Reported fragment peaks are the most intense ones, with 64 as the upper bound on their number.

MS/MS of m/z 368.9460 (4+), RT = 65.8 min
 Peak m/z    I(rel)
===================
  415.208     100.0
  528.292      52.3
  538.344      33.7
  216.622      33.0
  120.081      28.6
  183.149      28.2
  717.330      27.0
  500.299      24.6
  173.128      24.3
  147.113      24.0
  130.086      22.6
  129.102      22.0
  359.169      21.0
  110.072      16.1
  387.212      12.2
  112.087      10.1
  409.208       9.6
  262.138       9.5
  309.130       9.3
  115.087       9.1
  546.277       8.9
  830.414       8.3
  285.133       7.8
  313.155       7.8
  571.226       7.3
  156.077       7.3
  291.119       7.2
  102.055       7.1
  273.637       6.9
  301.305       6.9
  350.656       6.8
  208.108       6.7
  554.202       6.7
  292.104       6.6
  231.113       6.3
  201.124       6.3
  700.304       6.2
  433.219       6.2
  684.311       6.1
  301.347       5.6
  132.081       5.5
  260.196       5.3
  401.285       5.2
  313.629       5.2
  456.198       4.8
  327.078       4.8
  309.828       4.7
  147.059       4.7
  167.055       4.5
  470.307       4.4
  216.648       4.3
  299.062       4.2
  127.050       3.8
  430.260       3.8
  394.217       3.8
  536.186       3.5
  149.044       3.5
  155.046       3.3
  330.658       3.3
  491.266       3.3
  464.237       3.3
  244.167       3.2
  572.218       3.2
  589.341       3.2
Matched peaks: 102.06 is a1 | 110.07 is immonium H | 112.09 is immonium R-NH3 | 120.08 is immonium F | 129.10 is y1-H2O | 130.09 is y1-NH3 | 147.11 is y1 | 208.11 is b3-H2O 2+ | 262.14 is y2 | 273.64 is y4 2+ | 285.13 is int(HF) | 309.13 is int(GNH) | 309.83 is y8 3+ | 330.66 is y5 2+ | 350.66 is y6-NH3 2+ | 359.17 is y6 2+ | 409.21 is y3 | 415.21 is b3-H2O | 433.22 is b3 | 456.20 is int(GNHF) | 464.24 is y8 2+ | 528.29 is b4-H2O | 700.30 is y6-NH3 | 717.33 is y6 | 830.41 is y7
Best match: EFRLPIGNHFDK
Conf.: almost certain, 99%
Modifications: none | Explained intensity: 56% | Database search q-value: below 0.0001 | From protein: NADH dehydrogenase [ubiquinone] 1 alpha subcomplex assembly factor 4 (Ndufaf4, Q9D1H6) | Neutral mass: 1471.755 Da | Order taken from the database: E1-R3

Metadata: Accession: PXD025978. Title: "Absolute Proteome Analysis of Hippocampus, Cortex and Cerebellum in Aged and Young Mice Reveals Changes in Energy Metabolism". The sample was obtained from Mus musculus. Conditions of this sample: strain: C57BL/10J; extract: SDS lysate, MED FASP LysC and trypsin digest. Protein digestion was performed with trypsin. Spectra from Q Exactive HF, fragmentation method HCD.